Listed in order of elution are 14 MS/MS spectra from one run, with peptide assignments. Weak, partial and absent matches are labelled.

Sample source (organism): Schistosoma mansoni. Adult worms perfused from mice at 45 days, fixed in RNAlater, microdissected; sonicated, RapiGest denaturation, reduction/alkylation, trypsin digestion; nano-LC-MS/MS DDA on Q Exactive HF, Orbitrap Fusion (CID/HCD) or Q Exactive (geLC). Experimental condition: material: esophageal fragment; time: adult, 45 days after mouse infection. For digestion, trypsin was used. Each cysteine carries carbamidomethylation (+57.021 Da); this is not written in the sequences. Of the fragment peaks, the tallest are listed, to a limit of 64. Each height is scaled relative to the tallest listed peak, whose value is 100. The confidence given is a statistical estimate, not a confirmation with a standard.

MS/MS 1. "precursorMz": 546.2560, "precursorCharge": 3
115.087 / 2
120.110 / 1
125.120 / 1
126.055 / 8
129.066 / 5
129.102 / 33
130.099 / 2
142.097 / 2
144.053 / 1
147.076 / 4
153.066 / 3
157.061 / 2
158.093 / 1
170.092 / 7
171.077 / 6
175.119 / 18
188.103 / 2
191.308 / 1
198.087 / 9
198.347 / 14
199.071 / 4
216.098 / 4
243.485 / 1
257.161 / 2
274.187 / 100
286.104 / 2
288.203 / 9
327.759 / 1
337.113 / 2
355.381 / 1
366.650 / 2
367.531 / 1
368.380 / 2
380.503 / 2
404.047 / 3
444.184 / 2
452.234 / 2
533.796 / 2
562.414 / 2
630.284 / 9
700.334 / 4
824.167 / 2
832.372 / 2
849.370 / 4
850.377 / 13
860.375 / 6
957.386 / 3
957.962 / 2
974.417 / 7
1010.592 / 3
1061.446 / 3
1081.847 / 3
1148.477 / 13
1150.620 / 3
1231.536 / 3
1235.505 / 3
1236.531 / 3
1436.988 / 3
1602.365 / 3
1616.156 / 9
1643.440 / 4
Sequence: QSSSNTESVGDRDVR 0.90
Bonds covered: 4 of 14
Matched peaks: 158.093: y1-NH3, 175.119: y1, 188.103: a2, 198.087: b2-H2O, 199.071: b2-NH3, 216.098: b2, 257.161: y2-NH3, 274.187: y2, 286.104: b3-NH3, 444.184: GDRD internal, 452.234: y8^2, 700.334: y6-NH3, 1231.536: b12-NH3

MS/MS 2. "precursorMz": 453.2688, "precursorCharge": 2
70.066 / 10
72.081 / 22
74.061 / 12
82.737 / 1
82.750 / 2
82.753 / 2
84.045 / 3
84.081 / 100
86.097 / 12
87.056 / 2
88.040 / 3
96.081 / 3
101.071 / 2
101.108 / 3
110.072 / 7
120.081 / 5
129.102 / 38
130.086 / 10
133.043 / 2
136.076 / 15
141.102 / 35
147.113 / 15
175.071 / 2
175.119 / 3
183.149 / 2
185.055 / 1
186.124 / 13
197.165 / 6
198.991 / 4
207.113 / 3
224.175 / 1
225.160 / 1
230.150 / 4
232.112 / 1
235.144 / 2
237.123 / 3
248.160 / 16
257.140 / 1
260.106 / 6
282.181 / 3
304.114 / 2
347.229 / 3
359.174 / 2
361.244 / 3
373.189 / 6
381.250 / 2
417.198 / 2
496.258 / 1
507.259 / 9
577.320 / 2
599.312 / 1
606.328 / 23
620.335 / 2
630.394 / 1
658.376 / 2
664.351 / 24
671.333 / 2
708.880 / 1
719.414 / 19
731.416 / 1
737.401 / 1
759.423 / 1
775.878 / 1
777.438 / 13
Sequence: KLSSELTK 0.99
Bonds covered: 6 of 7
Matched peaks: 74.061: imm. T, 84.045: imm. E-H2O, 84.081: imm. K-NH3, 86.097: imm. L/I, 101.108: a1, 129.102: y1-H2O, 130.086: y1-NH3, 147.113: y1, 224.175: b2-H2O, 225.160: b2-NH3, 230.150: y2-H2O, 248.160: y2, 304.114: SSE internal, 361.244: y3, 417.198: LSSE internal, 577.320: y5, 658.376: b6, 664.351: y6, 759.423: b7, 777.438: y7

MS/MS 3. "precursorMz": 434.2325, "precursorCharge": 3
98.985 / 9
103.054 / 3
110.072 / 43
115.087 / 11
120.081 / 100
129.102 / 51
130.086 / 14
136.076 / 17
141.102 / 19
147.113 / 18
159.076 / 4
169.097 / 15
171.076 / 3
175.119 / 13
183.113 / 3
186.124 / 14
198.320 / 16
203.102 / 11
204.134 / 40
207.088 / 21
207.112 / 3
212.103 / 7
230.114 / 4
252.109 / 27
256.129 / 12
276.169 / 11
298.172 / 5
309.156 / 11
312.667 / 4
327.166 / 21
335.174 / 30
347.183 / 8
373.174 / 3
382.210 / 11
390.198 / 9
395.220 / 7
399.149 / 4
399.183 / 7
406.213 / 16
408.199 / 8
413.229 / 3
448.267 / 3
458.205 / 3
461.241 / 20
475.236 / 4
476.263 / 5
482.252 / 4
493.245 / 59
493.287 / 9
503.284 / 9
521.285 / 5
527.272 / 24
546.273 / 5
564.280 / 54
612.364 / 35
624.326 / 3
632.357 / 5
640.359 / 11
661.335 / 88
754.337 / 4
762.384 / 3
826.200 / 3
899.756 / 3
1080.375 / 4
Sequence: FKHNLPASAMGK 0.99
Bonds covered: 10 of 11
Matched peaks: 110.072: imm. H, 120.081: imm. F, 129.102: y1-H2O, 130.086: y1-NH3, 141.102: PA-CO internal, 147.113: y1, 159.076: AS internal, 169.097: PA internal, 186.124: y2-H2O, 204.134: y2, 212.103: ASA-H2O internal, 230.114: ASA internal, 252.109: HN internal, 256.129: PAS internal, 276.169: b2, 327.166: PASA internal, 335.174: y3, 395.220: b3-H2O, 406.213: y4, 413.229: b3, 458.205: PASAM internal, 475.236: y5-H2O, 493.245: y5, 493.287: KHNL internal, 527.272: b4, 546.273: y6-H2O, 564.280: y6, 612.364: a5, 640.359: b5, 661.335: y7

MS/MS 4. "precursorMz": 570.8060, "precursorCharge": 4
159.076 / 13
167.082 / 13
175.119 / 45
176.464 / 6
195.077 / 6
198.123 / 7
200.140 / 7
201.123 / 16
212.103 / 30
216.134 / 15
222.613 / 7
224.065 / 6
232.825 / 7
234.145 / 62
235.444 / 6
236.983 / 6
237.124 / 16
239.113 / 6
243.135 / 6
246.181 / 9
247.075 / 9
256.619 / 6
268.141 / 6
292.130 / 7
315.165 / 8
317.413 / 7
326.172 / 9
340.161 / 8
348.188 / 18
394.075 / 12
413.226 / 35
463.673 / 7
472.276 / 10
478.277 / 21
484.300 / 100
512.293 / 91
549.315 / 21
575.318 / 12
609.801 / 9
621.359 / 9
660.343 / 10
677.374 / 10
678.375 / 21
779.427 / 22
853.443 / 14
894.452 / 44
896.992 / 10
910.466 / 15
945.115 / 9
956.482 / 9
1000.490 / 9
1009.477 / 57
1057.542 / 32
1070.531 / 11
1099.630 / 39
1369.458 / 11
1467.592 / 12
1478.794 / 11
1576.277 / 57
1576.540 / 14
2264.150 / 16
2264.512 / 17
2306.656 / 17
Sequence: RAGQVHTGFNRPAVVDNINSK 0.90
Bonds covered: 6 of 20
Matched peaks: 216.134: y2-H2O, 234.145: y2, 268.141: b3-NH3, 315.165: INS internal, 348.188: y3, 413.226: b4, 484.300: a5, 512.293: b5, 575.318: y5, 853.443: b16^2, 910.466: b17^2

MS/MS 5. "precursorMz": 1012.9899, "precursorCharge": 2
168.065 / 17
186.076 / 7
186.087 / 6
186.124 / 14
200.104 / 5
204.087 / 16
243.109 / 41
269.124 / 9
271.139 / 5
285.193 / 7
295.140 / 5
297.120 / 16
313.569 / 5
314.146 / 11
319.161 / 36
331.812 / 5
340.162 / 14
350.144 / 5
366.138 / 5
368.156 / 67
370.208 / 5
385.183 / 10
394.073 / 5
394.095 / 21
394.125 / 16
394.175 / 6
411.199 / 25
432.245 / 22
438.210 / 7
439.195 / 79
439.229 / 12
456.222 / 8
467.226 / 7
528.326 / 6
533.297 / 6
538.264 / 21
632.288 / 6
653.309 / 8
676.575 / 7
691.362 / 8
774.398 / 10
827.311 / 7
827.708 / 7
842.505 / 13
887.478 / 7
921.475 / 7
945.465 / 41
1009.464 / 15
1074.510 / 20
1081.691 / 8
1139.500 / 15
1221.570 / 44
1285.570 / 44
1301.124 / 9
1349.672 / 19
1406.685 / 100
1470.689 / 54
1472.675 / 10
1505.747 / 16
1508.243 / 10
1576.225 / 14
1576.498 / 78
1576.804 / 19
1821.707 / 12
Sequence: ANGAAAVGKFEGNM(+15.99)GTTLGDK 0.95
Bonds covered: 13 of 20
Matched peaks: 186.087: b2, 200.104: GAA internal, 243.109: b3, 271.139: GAAA internal, 285.193: VGK internal, 297.120: b4-NH3, 314.146: b4, 319.161: y3, 368.156: b5-NH3, 385.183: b5, 432.245: y4, 438.210: b6-H2O, 439.195: b6-NH3, 456.222: b6, 533.297: y5, 538.264: b7-NH3, 691.362: y7, 774.398: y8-CH4SO, 887.478: b10, 945.465: y10-CH4SO, 1009.464: y10, 1074.510: y11-CH4SO, 1221.570: y12-CH4SO, 1285.570: y12, 1349.672: y13-CH4SO, 1406.685: y14-CH4SO, 1470.689: y14, 1576.804: y16-CH4SO

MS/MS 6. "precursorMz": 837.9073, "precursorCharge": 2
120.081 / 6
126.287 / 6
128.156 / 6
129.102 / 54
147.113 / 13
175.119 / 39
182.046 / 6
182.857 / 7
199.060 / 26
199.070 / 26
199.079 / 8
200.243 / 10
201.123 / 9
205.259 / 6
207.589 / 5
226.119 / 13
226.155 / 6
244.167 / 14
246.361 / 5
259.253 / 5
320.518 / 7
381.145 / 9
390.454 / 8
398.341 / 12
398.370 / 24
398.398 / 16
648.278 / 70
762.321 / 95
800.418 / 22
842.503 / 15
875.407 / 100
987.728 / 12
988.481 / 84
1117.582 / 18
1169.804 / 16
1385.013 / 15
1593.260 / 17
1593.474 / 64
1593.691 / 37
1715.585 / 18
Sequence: ISEDNKLLNPTCDR 0.90
Bonds covered: 6 of 13
Matched peaks: 175.119: y1, 201.123: b2, 648.278: y5, 762.321: y6, 800.418: b7, 875.407: y7, 988.481: y8

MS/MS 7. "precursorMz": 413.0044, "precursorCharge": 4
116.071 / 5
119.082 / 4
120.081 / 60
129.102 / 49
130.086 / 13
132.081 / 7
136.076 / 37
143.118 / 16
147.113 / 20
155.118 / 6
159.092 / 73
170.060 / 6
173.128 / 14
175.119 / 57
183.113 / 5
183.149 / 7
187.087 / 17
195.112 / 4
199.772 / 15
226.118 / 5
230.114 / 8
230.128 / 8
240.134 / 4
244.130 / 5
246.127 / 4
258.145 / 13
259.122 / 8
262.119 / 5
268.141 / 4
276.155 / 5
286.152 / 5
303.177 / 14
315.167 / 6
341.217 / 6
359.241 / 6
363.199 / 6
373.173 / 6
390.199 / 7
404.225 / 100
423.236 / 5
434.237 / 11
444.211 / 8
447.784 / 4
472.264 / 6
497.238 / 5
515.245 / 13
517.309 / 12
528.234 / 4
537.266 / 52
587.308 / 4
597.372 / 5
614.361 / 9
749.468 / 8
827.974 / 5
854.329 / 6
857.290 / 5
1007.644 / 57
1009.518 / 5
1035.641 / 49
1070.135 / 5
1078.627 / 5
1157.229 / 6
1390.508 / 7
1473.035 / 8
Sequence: ATQLRRPVLPITQR 0.90
Bonds covered: 5 of 13
Matched peaks: 175.119: y1, 286.152: y2-NH3, 303.177: y2, 404.225: y3, 517.309: y4, 614.361: y5, 1007.644: a9, 1035.641: b9

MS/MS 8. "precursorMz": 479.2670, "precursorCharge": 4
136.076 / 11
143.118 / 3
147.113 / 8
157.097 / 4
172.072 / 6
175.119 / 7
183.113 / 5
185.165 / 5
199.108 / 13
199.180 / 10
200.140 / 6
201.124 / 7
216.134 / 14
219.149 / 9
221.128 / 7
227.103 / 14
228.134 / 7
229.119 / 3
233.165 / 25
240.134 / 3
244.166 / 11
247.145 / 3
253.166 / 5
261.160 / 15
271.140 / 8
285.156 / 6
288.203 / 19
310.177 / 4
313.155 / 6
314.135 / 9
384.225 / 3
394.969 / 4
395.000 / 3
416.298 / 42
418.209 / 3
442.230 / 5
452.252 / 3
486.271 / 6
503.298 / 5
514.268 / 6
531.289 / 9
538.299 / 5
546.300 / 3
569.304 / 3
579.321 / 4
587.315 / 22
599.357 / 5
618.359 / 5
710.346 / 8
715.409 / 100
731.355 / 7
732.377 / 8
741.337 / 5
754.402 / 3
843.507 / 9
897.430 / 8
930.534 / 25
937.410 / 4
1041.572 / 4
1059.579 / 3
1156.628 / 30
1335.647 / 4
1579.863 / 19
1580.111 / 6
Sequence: IFVGNLNPESKPSDLRK 0.99
Bonds covered: 10 of 16
Matched peaks: 147.113: y1, 157.097: VG internal, 172.072: GN internal, 199.108: PE-CO internal, 200.140: y3-NH3^2, 201.124: DL-CO internal, 216.134: SK internal, 219.149: FV-CO internal, 227.103: PE internal, 228.134: NL internal, 229.119: DL internal, 233.165: a2, 247.145: FV internal, 261.160: b2, 271.140: VGN internal, 285.156: GNL internal, 314.135: PES internal, 384.225: VGNL internal, 416.298: y3, 418.209: FVGN internal, 442.230: PESK internal, 503.298: a5, 514.268: b5-NH3, 531.289: b5, 569.304: PSDLR internal, 618.359: y5, 715.409: y6, 843.507: y7, 930.534: y8, 1041.572: y9-H2O, 1059.579: y9, 1156.628: y10

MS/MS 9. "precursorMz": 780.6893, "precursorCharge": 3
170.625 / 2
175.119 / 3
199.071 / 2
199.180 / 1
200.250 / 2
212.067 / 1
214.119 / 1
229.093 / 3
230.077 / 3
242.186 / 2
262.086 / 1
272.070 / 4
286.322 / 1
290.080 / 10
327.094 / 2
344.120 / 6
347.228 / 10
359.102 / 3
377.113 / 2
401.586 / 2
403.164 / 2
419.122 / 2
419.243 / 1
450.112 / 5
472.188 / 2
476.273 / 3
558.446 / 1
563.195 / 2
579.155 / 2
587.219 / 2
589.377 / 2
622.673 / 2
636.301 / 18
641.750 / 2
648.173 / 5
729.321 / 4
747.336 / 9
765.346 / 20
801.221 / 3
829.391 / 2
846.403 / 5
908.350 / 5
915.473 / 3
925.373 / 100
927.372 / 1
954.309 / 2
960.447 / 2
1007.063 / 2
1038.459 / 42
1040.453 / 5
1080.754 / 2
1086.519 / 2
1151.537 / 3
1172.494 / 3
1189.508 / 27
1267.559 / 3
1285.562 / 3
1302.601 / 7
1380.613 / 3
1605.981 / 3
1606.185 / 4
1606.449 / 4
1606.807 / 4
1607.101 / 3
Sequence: LKECESVNNDLICECESLK 0.99
Bonds covered: 11 of 18
Matched peaks: 214.119: VN internal, 229.093: NN internal, 230.077: ND internal, 242.186: b2, 262.086: EC-CO internal, 272.070: EC-H2O internal, 290.080: EC internal, 344.120: NND internal, 347.228: y3, 359.102: CES-H2O internal, 377.113: CES internal, 403.164: ICE internal, 419.122: ECE internal, 450.112: CEC internal, 476.273: y4, 563.195: ICEC internal, 579.155: CECE internal, 636.301: y5, 729.321: b6-H2O, 747.336: b6, 765.346: y6, 846.403: b7, 908.350: y7-NH3, 925.373: y7, 960.447: b8, 1038.459: y8, 1151.537: y9, 1172.494: b10-NH3, 1189.508: b10, 1285.562: b11-NH3, 1302.601: b11, 1380.613: y11

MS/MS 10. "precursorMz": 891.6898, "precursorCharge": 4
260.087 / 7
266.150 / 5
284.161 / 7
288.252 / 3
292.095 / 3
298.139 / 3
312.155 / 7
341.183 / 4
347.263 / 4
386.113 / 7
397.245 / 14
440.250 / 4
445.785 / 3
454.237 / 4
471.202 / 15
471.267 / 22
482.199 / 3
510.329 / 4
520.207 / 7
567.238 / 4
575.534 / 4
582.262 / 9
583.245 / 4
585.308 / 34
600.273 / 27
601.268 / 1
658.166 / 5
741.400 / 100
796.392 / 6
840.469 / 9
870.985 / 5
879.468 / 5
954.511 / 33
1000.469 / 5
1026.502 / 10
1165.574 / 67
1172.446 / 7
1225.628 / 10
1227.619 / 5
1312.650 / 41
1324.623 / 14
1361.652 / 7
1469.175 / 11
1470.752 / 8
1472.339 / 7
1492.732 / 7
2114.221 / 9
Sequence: QASQANPVDSSAENQSQPSVLISGDVNVGVNPAQR 0.90
Bonds covered: 9 of 34
Matched peaks: 260.087: SGD internal, 266.150: PSV-H2O internal, 284.161: PSV internal, 312.155: PVD internal, 397.245: PSVL internal, 454.237: y4-NH3, 471.267: y4, 510.329: PSVLI internal, 582.262: b6-H2O, 583.245: b6-NH3, 585.308: y5, 600.273: b6, 741.400: y7, 796.392: b8, 840.469: y8, 954.511: y9, 1225.628: y12, 1312.650: y13

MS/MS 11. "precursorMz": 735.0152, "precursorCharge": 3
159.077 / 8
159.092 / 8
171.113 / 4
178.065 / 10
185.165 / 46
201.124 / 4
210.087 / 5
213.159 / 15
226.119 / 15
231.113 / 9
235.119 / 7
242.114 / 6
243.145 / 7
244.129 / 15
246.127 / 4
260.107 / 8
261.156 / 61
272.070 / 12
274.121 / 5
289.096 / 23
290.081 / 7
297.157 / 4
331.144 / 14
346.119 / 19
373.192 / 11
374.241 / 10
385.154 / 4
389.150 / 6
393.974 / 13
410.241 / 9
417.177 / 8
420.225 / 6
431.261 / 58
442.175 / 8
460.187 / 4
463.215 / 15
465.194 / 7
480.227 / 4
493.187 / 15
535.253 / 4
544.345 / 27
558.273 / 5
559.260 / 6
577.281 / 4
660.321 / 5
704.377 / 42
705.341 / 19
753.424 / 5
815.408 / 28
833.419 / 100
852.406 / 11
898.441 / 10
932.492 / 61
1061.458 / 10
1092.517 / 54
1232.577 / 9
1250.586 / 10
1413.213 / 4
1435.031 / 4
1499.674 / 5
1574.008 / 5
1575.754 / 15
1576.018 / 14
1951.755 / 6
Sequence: LVCQGFFTGTCVECLGINK 0.99
Bonds covered: 14 of 18
Matched peaks: 159.077: TG internal, 171.113: LG internal, 185.165: a2, 213.159: b2, 243.145: y2-H2O, 244.129: y2-NH3, 246.127: CL-CO internal, 260.107: VC internal, 261.156: y2, 272.070: EC-H2O internal, 274.121: CL internal, 289.096: CQ internal, 290.081: EC internal, 331.144: CLG internal, 346.119: CQG internal, 373.192: b3, 374.241: y3, 389.150: CVE internal, 431.261: y4, 460.187: ECLG internal, 480.227: QGFF internal, 493.187: CQGF internal, 544.345: y5, 558.273: b5, 704.377: y6, 705.341: b6, 815.408: y7-H2O, 833.419: y7, 852.406: b7, 932.492: y8, 1092.517: y9, 1232.577: y11-H2O, 1250.586: y11, 1499.674: b13

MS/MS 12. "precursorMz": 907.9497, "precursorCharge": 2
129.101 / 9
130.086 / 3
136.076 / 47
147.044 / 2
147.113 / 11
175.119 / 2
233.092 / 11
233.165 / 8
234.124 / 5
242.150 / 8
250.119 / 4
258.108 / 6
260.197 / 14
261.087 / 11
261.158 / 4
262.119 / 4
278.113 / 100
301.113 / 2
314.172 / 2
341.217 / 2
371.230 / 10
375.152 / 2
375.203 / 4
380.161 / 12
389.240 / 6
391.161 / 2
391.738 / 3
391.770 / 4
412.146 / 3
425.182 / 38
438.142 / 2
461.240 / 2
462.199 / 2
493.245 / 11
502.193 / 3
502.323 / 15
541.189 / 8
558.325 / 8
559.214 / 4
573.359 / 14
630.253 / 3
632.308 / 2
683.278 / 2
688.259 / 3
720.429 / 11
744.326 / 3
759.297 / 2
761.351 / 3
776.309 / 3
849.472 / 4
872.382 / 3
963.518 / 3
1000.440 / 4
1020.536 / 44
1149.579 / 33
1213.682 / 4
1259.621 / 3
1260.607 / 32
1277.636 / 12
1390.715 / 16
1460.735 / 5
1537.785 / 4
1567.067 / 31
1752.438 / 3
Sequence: YNFLQEGNEFALEIK 0.99
Bonds covered: 13 of 14
Matched peaks: 129.101: y1-H2O, 130.086: y1-NH3, 136.076: imm. Y, 147.113: y1, 233.165: FL-CO internal, 234.124: NF-CO internal, 242.150: LQ internal, 250.119: a2, 258.108: QE internal, 260.197: y2, 261.087: b2-NH3, 261.158: FL internal, 262.119: NF internal, 278.113: b2, 301.113: EGN internal, 314.172: ALE internal, 371.230: y3-H2O, 375.203: NFL internal, 389.240: y3, 391.161: NEF internal, 425.182: b3, 461.240: EFAL internal, 462.199: NEFA internal, 502.323: y4, 573.359: y5, 720.429: y6, 849.472: y7, 963.518: y8, 1020.536: y9, 1149.579: y10, 1259.621: y11-H2O, 1260.607: y11-NH3, 1277.636: y11, 1390.715: y12, 1537.785: y13

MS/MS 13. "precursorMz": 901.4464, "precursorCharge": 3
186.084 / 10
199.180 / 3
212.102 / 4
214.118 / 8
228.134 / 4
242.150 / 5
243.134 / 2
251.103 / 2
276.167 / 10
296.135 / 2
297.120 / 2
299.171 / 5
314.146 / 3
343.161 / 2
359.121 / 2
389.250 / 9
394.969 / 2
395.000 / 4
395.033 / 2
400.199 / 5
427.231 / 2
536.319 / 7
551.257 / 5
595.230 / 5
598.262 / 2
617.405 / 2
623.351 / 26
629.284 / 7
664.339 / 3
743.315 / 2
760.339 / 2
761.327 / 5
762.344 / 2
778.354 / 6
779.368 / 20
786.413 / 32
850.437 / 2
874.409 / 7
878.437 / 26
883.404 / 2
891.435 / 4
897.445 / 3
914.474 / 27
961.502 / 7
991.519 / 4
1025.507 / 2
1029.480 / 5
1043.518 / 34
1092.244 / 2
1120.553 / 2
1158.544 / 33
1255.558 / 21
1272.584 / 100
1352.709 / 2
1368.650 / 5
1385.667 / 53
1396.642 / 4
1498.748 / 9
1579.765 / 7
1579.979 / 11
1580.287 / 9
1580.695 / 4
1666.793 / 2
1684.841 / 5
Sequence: VNWQSYLQGQIINDEQYSFITR 0.99
Bonds covered: 15 of 21
Matched peaks: 214.118: b2, 228.134: IN internal, 242.150: LQ internal, 251.103: SY internal, 276.167: y2, 299.171: LQG internal, 314.146: QGQ internal, 343.161: IND internal, 359.121: NDE internal, 389.250: y3, 400.199: b3, 427.231: LQGQ internal, 536.319: y4, 598.262: b5-NH3, 623.351: y5, 760.339: b6-H2O, 761.327: b6-NH3, 778.354: b6, 786.413: y6, 874.409: b7-NH3, 891.435: b7, 897.445: y7-NH3, 914.474: y7, 1025.507: y8-H2O, 1043.518: y8, 1158.544: y9, 1255.558: y10-NH3, 1272.584: y10, 1368.650: y11-NH3, 1385.667: y11, 1498.748: y12, 1666.793: y14-NH3

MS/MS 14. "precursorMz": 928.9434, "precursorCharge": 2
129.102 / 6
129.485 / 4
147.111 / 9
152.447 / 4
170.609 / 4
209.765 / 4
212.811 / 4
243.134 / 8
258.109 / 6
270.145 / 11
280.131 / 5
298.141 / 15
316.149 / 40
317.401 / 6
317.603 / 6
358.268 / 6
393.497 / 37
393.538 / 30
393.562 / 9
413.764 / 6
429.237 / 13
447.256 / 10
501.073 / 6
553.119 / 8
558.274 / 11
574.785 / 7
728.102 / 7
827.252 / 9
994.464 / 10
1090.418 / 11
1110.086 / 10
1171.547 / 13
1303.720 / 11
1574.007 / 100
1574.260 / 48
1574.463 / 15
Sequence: (+42.01)-SSVLEQLM(+15.99)EMGFTQAK 0.50 or (+42.01)-SSVLEQLMEM(+15.99)GFTQAK 0.40
The doubt is over which residue is modified.
Matched peaks, assuming the first: 129.102: y1-H2O, 147.111: y1, 298.141: b3-H2O, 316.149: b3, 429.237: b4, 447.256: y4, 558.274: b5, 994.464: y9-CH4SO, 1171.547: y10